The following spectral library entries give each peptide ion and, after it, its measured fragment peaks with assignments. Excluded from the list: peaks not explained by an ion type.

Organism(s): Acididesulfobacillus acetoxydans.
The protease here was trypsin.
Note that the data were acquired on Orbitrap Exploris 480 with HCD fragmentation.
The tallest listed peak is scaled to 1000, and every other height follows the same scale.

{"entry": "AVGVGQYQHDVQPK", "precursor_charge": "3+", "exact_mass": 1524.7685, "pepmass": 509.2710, "mz": [143.119,129.103,678.343,244.167,600.296,171.114,214.120,675.345,723.383,1014.503,186.089,228.135,851.440,147.114,649.831,586.323,157.099,471.296,591.783,226.157,355.200,313.189,1199.590,101.072,110.072], "intensity": [1000,525,506,432,347,294,229,193,185,160,129,114,114,106,95,95,86,73,72,67,60,60,59,57,53], "annotation": ["a2","y1-H2O","y12++","y2","y10++","b2","internal GVG","b7","y6","y8","internal GQ","b3","y7","y1","y11++","y5","internal VG","y4","y10-NH3++","y2-H2O","y3-NH3","internal VGVG","y10","imm. Q","imm. H"]}
Conf.: 0.90

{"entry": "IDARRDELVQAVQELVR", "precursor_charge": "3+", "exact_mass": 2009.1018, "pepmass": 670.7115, "mz": [594.674,175.121,814.486,665.035,812.428,428.722,201.125,839.410,644.375,918.513,942.547,952.495,364.199,102.056,387.273,868.977], "intensity": [1000,146,94,91,75,71,68,64,64,56,51,48,47,43,41,39], "annotation": ["y15+++","y1","y7","prec-NH3+++","b14++","b7++","a2","b7-NH3","y5","b16++","y8","b8-NH3","b6++","imm. E","y3","b15++"]}
Conf.: 0.99

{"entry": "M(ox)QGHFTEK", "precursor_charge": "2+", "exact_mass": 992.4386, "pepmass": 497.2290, "mz": [718.356,129.103,147.114,465.230,130.087,524.274,661.335,377.204,829.385,258.147,276.103,276.156,415.200,212.103,470.181,101.072,342.158,589.260,846.414,617.250,333.128,259.076,783.350,110.072,423.711,102.056,285.137,414.705,506.266,654.305], "intensity": [1000,567,562,442,353,342,288,275,240,234,169,151,149,144,135,126,115,102,99,99,98,93,89,85,71,66,58,57,56,49], "annotation": ["y6","y1-H2O","y1","prec-CH4SO++","y1-NH3","y4","y5","y3","y7-NH3","y2-H2O","b2","y2","y7-NH3++","b2-CH4SO","b4","imm. Q","internal GHF","a5","y7","b5","b3","b2-NH3","b7-CH4SO","imm. H","y7++","imm. E","internal HF","y7-H2O++","y4-H2O","b6-CH4SO"]}
Conf.: 0.99